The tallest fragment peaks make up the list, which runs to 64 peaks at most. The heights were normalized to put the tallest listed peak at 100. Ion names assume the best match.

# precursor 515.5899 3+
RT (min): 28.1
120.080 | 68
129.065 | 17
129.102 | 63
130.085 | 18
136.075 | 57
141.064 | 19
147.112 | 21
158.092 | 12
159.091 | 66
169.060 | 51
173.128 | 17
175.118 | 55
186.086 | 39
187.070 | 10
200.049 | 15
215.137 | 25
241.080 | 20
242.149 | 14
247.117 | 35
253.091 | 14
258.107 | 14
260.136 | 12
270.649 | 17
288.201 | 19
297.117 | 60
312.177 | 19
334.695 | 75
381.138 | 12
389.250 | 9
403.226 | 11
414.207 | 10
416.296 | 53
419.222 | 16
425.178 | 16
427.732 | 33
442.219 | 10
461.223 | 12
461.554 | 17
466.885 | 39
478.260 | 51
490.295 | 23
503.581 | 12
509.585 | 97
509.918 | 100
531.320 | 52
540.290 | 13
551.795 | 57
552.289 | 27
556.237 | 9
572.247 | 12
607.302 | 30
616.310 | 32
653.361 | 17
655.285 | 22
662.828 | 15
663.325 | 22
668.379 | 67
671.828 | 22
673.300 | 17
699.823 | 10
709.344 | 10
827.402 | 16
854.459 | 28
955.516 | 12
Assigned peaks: y1 (147.112), y3 (416.296), y4 (531.320), y5 (668.379), y5^2 (334.695), y6 (854.459), y6^2 (427.732), y7 (955.516), y7^2 (478.260), y8^2 (551.795), y9^2 (616.310), b2 (186.086), b11^2 (699.823), y1-H2O (129.102), y1-NH3 (130.085), y6-NH3^2 (419.222), y9-H2O^2 (607.302), y10-NH3^2 (671.828), b2-NH3 (169.060), b3-NH3 (297.117), b4-H2O (425.178), b5-H2O (572.247), b6-H2O (673.300), b9-H2O^2 (556.237), a2 (158.092), p-H2O^3 (509.585), p-NH3^3 (509.918), int HD (253.091), int QE (258.107), immonium F (120.080), immonium W (159.091)
Possible sequences:
1. QGQEFTWHDLRK | 0.99
Modified residues: none
Elemental formula: C69H101N21O20
Precursor mass error: -3.4 ppm
Cleavages seen: 9 of 11
Protein: ANK_REP_REGION domain-containing protein (CELE_T07C4.3, A0A8S4SL88)
Location: 59-70
Taxon: Caenorhabditis elegans
Observed mass: 1543.748 Da

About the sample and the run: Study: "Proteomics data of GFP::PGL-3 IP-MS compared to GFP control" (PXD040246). Taxonomy: Caenorhabditis elegans. Protease for the digest: trypsin. Instrument: Orbitrap Exploris 480; fragmentation: HCD.